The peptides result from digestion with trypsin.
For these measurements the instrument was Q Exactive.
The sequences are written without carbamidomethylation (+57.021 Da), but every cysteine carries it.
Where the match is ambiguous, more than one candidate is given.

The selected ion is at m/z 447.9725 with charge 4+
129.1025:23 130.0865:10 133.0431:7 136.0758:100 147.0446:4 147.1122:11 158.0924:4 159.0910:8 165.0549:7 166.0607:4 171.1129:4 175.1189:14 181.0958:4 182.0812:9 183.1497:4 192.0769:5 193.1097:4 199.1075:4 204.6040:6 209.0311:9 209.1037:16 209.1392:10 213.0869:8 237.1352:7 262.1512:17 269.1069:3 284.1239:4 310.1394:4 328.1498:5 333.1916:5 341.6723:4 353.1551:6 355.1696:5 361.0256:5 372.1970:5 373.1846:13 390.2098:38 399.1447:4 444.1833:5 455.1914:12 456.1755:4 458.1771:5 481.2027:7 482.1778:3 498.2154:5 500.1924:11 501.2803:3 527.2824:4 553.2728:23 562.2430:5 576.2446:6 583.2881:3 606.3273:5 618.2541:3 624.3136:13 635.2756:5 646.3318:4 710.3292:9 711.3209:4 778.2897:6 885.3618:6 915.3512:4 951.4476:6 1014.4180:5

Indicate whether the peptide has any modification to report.
Yes, report oxidation on M5.

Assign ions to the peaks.
175.1189 y1+ +R; 262.1512 y2+ +S; 390.2098 y3+ +Q; 553.2728 y4+ +Y; 624.3136 y5+ +A; 951.4476 y8+ +PTE; 209.1037 b2+ +AH; 353.1551 b4+ +GS; 500.1924 b5+ +M[+15.9949]; 710.3292 b7+ +PI; 583.2881 b11++; 158.0924 y1-NH3+; 372.1970 y3-H2O+; 373.1846 y3-NH3+; 482.1778 b5-H2O+; 646.3318 b7-CH4SO+; 171.1129 internal PT-CO; 181.0958 internal PT-H2O; 199.1075 internal PT; 310.1394 internal PTE-H2O; 328.1498 internal PTE; 136.0758 imm Y

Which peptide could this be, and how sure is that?
AHGSM[+15.9949]PIKPTEAYQSR
Estimated probability: 0.99

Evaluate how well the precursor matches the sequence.
The calculated m/z equals 447.9729; accordingly, the error equals -0.9 ppm.

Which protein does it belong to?
Glutamate dehydrogenase (M514_20725, A0A085NCA9), residues 378 to 393 (shared; other genes: 1).

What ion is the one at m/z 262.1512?
That peak, m/z 262.1512, is y2+: the last 2 residues (SR), charge 1+.

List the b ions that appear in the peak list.
b2, b4, b5, b7 and b11.